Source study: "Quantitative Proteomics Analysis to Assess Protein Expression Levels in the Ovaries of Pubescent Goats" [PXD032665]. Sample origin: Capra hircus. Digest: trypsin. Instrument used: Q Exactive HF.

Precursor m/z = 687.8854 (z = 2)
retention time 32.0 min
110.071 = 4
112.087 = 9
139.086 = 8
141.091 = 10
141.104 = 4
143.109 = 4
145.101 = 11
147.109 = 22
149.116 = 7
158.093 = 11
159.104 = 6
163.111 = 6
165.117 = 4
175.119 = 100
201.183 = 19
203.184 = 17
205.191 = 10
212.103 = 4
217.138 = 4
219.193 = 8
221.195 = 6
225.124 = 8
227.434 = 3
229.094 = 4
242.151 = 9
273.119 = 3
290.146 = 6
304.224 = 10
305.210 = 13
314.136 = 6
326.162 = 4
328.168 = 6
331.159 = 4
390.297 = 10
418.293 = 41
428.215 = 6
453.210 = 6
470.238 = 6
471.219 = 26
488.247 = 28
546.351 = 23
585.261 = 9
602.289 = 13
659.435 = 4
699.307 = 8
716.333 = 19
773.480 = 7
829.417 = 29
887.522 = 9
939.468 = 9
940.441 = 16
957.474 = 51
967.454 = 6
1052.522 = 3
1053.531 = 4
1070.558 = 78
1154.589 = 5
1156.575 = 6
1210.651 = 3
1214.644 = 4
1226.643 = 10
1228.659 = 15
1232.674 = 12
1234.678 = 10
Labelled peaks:
175.119: y1 +R
290.146: y2 +D
488.247: y4 +PT
602.289: y5 +N
716.333: y6 +N
829.417: y7 +L
957.474: y8 +Q
418.293: b1 +[+304.2054]-I
546.351: b2 +Q
659.435: b3 +L
773.480: b4 +N
887.522: b5 +N
158.093: y1-17
273.119: y2-17
470.238: y4-18
471.219: y4-17
585.261: y5-17
699.307: y6-17
939.468: y8-18
940.441: y8-17
390.297: a1
212.103: int NP
229.094: int NN
242.151: int QL
314.136: int PTD
112.087: imm. R-17
305.210: cleaved tag
Sequence: [+304.2054]-IQLNNPTDR (99%)
Modifications: an iTRAQ 8-plex tag on the N-terminus
Calculated monoisotopic mass: 1373.7570 Da
Mass error: -0.5 ppm
Explained intensity: 58%
Backbone bonds with an ion: 7 of 8
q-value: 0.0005
Order taken from the database: P6-T7